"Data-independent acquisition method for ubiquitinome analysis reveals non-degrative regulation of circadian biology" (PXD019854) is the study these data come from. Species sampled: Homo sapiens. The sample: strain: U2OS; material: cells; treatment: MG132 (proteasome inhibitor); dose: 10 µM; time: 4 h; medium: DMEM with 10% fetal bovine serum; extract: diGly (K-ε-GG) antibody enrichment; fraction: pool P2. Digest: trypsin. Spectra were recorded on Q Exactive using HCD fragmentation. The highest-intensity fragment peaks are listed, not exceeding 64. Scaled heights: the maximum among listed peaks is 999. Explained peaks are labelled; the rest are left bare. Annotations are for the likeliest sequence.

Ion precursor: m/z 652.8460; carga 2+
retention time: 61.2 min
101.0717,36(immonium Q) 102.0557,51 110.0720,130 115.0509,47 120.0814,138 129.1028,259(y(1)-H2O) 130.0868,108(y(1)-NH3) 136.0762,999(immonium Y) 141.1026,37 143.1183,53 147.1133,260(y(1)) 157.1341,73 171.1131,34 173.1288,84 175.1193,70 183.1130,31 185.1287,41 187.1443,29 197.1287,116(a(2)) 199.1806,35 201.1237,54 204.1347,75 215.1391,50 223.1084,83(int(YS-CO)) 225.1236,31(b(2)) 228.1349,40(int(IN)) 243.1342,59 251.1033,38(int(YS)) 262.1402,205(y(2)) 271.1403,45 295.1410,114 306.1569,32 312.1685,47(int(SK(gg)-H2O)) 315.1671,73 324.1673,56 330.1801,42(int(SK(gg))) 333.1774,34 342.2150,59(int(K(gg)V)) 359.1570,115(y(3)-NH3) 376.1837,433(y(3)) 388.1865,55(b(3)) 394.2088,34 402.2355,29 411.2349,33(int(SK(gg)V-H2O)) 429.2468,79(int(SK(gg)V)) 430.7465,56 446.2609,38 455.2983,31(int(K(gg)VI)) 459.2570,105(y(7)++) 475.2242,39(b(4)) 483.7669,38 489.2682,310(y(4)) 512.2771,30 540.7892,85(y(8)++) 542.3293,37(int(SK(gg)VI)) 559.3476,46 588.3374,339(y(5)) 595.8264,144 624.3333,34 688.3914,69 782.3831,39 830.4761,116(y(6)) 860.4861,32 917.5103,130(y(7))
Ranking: {"(pyro)-QLYSK(gg)VINDK": "99%"}
Modified residues: cyclisation to pyroglutamate on the N-terminus and a diglycine remnant of ubiquitin on K5
Elemental formula: C58H93N15O19
Explained intensity: 68%
Bonds covered: 8 of 9
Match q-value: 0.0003
From protein: 26S proteasome non-ATPase regulatory subunit 1 (PSMD1, Q99460)
Location: 711-720
Organism: Homo sapiens
Observed mass: 1303.677 Da